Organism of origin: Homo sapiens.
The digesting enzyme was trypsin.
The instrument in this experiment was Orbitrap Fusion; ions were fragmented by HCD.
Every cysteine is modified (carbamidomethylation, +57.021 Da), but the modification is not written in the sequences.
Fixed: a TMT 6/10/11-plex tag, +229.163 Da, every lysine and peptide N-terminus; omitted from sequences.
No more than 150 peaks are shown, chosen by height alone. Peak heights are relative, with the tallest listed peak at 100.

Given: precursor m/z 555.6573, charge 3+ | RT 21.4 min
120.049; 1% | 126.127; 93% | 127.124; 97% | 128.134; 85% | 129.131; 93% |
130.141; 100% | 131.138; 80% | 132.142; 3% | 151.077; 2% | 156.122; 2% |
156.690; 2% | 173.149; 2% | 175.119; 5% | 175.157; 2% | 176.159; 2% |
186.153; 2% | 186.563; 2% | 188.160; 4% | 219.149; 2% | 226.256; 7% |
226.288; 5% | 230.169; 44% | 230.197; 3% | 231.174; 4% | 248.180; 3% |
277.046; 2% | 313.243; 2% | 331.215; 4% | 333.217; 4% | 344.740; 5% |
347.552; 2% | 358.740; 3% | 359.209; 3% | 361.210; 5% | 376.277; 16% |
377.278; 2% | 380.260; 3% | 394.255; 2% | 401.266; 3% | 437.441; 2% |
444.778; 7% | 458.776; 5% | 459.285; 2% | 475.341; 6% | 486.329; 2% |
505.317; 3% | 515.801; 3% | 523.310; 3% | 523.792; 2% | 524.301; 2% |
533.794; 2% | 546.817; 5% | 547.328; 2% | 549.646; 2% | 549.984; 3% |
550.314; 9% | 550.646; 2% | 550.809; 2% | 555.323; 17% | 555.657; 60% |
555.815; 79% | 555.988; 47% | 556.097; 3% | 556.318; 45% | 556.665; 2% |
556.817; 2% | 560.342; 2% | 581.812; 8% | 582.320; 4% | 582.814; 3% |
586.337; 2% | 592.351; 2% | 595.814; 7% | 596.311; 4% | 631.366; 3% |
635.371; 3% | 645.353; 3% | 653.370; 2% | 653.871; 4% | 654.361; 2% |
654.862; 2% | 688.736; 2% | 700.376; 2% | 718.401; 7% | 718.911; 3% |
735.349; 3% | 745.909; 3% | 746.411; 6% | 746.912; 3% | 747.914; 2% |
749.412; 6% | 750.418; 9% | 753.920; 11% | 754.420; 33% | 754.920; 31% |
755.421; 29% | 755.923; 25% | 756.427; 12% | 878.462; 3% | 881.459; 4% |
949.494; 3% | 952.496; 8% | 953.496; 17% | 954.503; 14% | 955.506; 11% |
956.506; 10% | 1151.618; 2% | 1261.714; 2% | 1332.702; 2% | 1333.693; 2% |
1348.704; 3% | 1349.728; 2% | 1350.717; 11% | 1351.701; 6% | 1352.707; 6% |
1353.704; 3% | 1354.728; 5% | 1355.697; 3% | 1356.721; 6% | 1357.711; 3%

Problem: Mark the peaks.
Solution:
y1: 376.277
y2: 475.341
y3: 635.371
y4: 749.412
y5: 878.462
y6: 949.494
y7(2+): 653.871
b1: 359.209
b2(2+): 358.740
b3(2+): 394.255
b4(2+): 458.776
b5(2+): 515.801
b6(2+): 595.814
b7(2+): 645.353
a1: 331.215
parent-18(3+): 549.646
parent-17(3+): 549.984
parent(3+): 555.657
intact tag: 230.169
tag reporter: 126.127
tag reporter: 127.124
tag reporter: 128.134
tag reporter: 129.131
tag reporter: 130.141
tag reporter: 131.138
tag reporter+i: 132.142
intact tag+i: 231.174
y1+i: 377.278
parent(3+)+i: 555.988
parent(3+)+2i: 556.318
b6(2+)+i: 596.311

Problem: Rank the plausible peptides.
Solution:
1. EKAENCVK | secure, 99%